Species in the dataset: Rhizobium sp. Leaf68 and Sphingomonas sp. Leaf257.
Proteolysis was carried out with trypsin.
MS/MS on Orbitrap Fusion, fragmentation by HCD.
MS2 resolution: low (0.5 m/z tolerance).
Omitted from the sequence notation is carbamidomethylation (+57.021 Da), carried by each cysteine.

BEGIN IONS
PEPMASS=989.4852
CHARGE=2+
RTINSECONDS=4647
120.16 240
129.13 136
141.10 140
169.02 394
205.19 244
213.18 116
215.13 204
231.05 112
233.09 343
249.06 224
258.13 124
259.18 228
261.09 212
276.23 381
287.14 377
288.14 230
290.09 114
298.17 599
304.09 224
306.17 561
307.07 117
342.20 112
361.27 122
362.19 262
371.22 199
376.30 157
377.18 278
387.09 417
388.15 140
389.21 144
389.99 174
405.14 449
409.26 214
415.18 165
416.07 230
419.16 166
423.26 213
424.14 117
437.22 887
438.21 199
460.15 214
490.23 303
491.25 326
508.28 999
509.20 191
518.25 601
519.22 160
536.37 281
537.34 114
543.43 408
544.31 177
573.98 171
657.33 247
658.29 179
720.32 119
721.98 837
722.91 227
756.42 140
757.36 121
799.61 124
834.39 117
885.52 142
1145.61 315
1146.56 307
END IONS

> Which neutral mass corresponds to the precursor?
Multiplying (m/z − 1.00728) by 2 gives a neutral mass of 1976.956 Da.

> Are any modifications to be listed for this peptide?
No reportable modification.

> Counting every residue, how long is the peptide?
It has 18 residues.

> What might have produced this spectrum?
MTFGVPAEPYEVNPAVEK
Reliability: confident
Other contenders: -

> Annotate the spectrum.
120.16	immonium F
129.13	y(1)-H2O+
205.19	a(2)+
215.13	b(2)-H2O+
233.09	b(2)+
258.13	y(2)-H2O+
259.18	y(2)-NH3+
276.23	y(2)+
362.19	b(3)-H2O+
409.26	a(4)+
419.16	b(4)-H2O+
437.22	b(4)+
438.21	b(4)+ isotope
508.28	a(5)+
518.25	b(5)-H2O+
519.22	b(5)-H2O+ isotope
536.37	b(5)+
537.34	b(5)+ isotope
543.43	y(5)+
544.31	y(5)+ isotope
657.33	y(6)+
721.98	y(13)++
756.42	y(7)+
885.52	y(8)+
1145.61	y(10)+